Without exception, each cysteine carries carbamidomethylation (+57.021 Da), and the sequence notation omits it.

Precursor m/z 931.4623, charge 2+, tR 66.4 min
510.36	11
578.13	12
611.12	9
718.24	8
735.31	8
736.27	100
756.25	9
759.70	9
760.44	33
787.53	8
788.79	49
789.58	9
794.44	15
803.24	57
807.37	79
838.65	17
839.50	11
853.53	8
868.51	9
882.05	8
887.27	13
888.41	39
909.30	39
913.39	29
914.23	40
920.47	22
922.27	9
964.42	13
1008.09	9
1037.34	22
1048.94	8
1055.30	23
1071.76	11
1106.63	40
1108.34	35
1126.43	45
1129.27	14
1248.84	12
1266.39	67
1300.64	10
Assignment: VGEGPGVCWLAPEQTAGK[Label:13C(6)] (secure, 99%)
Formula: C75[13C]6H126N22O26S | Mass error: -1.9 ppm | Share of listed intensity explained: 56% | Bond coverage: 10 of 17 | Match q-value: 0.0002 | Species: Mus musculus | Precursor neutral mass: 1860.910 Da
Annotated peaks: 510.36 y5 | 736.27 y7 | 807.37 y8 | 920.47 y9 | 1106.63 y10 | 1266.39 y11 | 760.44 y14++ | 788.79 y15++ | 853.53 y16++ | 882.05 y17++ | 756.25 b8 | 1055.30 b10 | 1126.43 b11 | 718.24 y7-H2O | 578.13 b7-H2O | 1037.34 b10-H2O | 922.27 prec-H2O++

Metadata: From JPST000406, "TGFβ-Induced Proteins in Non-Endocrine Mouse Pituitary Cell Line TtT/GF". This one is from Mus musculus. Sample conditions: strain: TtT/GF; material: cultured cells; silac mix: vehicle (light) and TGFβ (heavy); fraction: fraction 3. The sample was digested using trypsin. Instrument used: LTQ Orbitrap. The fragment scans are low resolution (about ±0.5 m/z).